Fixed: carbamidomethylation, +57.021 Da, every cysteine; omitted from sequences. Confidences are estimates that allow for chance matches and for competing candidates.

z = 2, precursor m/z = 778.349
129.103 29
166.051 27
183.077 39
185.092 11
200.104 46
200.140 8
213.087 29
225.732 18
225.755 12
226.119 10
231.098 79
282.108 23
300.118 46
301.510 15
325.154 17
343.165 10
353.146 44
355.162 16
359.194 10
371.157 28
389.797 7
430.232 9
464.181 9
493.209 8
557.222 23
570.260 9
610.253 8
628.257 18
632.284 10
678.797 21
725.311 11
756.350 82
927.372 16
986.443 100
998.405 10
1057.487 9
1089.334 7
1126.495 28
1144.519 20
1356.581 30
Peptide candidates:
* AQPDSAPGAESDAKPD | 0.99
Formula: C63H98N18O28
Intensity explained: 62%
Peptide ends: one end was not made by the enzyme
Peak labels:
  231.10 y2
  359.19 y3
  430.23 y4
  632.28 y6
  986.44 y10
  1057.49 y11
  1144.52 y12
  1356.58 y14
  678.80 y14++
  200.10 b2
  570.26 b6
  213.09 y2-H2O
  1126.50 y12-H2O
  183.08 b2-NH3
  200.14 internal-AK
  226.12 internal-QP
  282.11 internal-PDS-H2O
  300.12 internal-PDS
  355.16 internal-PGAE
  371.16 internal-PDSA
  557.22 internal-PGAESD

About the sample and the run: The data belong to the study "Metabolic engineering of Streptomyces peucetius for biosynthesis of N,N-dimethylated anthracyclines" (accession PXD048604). The biological source of the sample is Streptomyces peucetius subsp. caesius. Enzyme used for proteolysis: trypsin. Mass spectrometer Q Exactive HF, fragmentation HCD.